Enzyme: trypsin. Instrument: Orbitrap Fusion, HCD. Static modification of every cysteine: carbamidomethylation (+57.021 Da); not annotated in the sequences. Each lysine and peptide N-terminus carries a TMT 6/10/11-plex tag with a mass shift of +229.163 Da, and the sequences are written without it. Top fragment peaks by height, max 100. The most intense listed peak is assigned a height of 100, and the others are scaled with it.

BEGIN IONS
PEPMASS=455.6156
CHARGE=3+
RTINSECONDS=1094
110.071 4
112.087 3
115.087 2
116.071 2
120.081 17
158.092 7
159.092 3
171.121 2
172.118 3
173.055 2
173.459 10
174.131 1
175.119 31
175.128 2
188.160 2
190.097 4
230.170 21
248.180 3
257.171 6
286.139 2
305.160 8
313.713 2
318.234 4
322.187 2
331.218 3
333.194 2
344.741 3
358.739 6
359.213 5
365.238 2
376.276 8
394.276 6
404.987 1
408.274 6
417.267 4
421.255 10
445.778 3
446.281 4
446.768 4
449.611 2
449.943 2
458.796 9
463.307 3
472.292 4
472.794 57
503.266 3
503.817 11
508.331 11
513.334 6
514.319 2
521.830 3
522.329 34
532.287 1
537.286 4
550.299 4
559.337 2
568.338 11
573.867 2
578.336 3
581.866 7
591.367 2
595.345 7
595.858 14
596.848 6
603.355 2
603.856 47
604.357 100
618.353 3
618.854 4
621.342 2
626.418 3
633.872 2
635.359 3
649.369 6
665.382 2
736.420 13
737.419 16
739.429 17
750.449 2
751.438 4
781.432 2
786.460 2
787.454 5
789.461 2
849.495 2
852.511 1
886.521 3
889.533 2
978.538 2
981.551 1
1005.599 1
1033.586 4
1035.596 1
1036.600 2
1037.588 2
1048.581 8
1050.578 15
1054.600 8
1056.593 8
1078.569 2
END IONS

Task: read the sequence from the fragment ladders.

The precursor sits at m/z 455.6156 with charge 3+, so the neutral mass is 1363.825 Da.

y ladder as read from the C-terminus, with water plus a proton (19.018) as the base:
y1 175.119: +156.101 = R
y2 322.187: +147.068 = F
y3 421.255: +99.068 = V
y4 550.299: +129.044 = E
y5 649.369: +99.070 = V
Remainder from the last y ion to MH+: 715.46 = a gap that fits E + K(+229.16), after taking off the terminal +229.16 (order open)

Reading, N- to C-terminus: [715.46]VEVFR (unresolved stretches are given as masses).

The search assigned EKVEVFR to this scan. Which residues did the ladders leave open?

[TMT6plex]-EK[TMT6plex] accounts for the 715.46 gap (calc. 715.463).
The peptide's calculated mass is 1363.823 Da.

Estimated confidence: 0.99
Ions assigned: immonium R-NH3 (112.087), immonium F (120.081), y1-NH3 (158.092), y1 (175.119), tag ion (230.170), y2-NH3 (305.160), y2 (322.187), a1 (331.218), b2++ (358.739), b1 (359.213), b3++ (408.274), y3 (421.255), precursor-H2O+++ (449.611), precursor-NH3+++ (449.943), b4++ (472.794), y6++ (503.817), b5++ (522.329), y4-H2O (532.287), y4 (550.299), b6++ (595.858), y5 (649.369)